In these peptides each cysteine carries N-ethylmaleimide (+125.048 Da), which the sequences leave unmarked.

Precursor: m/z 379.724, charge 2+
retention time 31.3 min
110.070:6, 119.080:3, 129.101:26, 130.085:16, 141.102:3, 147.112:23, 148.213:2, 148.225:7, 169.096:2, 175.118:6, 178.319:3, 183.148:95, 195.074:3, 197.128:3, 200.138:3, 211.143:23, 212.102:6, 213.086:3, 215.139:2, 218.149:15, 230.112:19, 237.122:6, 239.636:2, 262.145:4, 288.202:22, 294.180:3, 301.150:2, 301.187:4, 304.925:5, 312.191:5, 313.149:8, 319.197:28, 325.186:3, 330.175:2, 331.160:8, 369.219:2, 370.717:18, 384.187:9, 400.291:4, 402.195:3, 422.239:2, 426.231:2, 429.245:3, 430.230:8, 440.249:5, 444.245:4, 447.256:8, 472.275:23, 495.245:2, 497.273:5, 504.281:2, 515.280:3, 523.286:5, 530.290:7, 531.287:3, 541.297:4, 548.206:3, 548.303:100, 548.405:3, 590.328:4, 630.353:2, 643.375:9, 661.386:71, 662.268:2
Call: PLTQTAK
How sure: 99%
Alternative assignments: nothing close
PTMs: none | Molecular formula: C33H59N9O11 | Explained intensity: 78% | Specificity: one end was not made by the enzyme | Stretches of unproven order: none
Assigned peaks: {"548.303": "y5", "183.148": "a2", "661.386": "y6", "319.197": "y3", "129.101": "y1-H2O", "147.112": "y1", "211.143": "b2", "230.112": "int TQ", "370.717": "p-H2O++", "130.085": "y1-NH3", "218.149": "y2", "643.375": "y6-H2O", "313.149": "int TQT-H2O", "331.160": "int TQT", "447.256": "y4", "430.230": "y4-NH3", "530.290": "y5-H2O", "212.102": "int TQ-H2O", "312.191": "b3", "440.249": "b4", "523.286": "b5-H2O", "301.187": "y3-H2O", "444.245": "int LTQT", "541.297": "b5", "197.128": "int LT-H2O", "200.138": "y2-H2O", "402.195": "int TQTA", "429.245": "y4-H2O", "294.180": "b3-H2O", "215.139": "int LT", "301.150": "int QTA", "422.239": "b4-H2O"}

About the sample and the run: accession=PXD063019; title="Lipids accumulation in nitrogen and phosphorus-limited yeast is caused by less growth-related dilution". The study's record names Yarrowia lipolytica and Rhodotorula toruloides. Sample conditions: strain: IFO0880; material: cells; method: label-free data-dependent acquisition, Orbitrap Fusion Lumos. The digesting enzyme was trypsin. Method used for fragmentation: HCD.